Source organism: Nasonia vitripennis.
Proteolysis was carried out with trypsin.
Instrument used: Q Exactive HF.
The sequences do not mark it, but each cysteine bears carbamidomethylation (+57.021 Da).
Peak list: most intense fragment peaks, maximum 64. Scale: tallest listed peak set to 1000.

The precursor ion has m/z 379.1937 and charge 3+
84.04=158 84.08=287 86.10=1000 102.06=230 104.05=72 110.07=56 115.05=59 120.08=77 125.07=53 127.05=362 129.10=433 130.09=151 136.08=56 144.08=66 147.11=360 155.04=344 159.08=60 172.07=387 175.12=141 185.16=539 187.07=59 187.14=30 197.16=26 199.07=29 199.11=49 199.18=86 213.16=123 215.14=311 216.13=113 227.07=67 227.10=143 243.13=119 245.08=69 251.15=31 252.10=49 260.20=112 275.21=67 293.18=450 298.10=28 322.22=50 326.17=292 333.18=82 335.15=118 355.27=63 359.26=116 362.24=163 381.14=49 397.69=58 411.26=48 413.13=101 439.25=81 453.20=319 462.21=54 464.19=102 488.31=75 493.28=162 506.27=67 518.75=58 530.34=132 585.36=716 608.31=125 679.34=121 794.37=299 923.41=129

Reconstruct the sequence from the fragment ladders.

With m/z 379.1937 and charge 3+, the precursor has a neutral mass of 1134.559 Da.

Take water plus a proton (19.018) as the start and read the y series from the C-terminus:
y1 147.11: +128.09 = K
y2 275.21: +128.10 = K
y3 362.24: +87.03 = S
y4 493.28: +131.04 = M
y5 608.31: +115.03 = D
y6 679.34: +71.03 = A
y7 794.37: +115.03 = D
y8 923.41: +129.04 = E
What remains between the final y ion and the whole peptide (MH+)? 212.16 = perhaps L/I + V (order unknown)

Partial sequence: [gap 212.16]EDADMSKK.

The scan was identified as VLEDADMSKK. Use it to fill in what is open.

212.16: VL, 212.152 by calculation
Its calculated mass is 1134.559 Da, and the precursor gives 1134.559.

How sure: 0.99
Fragment annotation: 86.10 (L/I immonium) | 185.16 (a2) | 129.10 (y1-H2O) | 147.11 (y1) | 453.20 (y8-H2O++) | 794.37 (y7) | 84.08 (K-NH3 immonium) | 102.06 (E immonium) | 362.24 (y3) | 493.28 (y4) | 84.04 (E-H2O immonium) | 130.09 (y1-NH3) | 923.41 (y8) | 608.31 (y5) | 213.16 (b2) | 679.34 (y6) | 104.05 (M immonium) | 275.21 (y2) | 518.75 (y9++) | 397.69 (y7++) | 462.21 (y8++)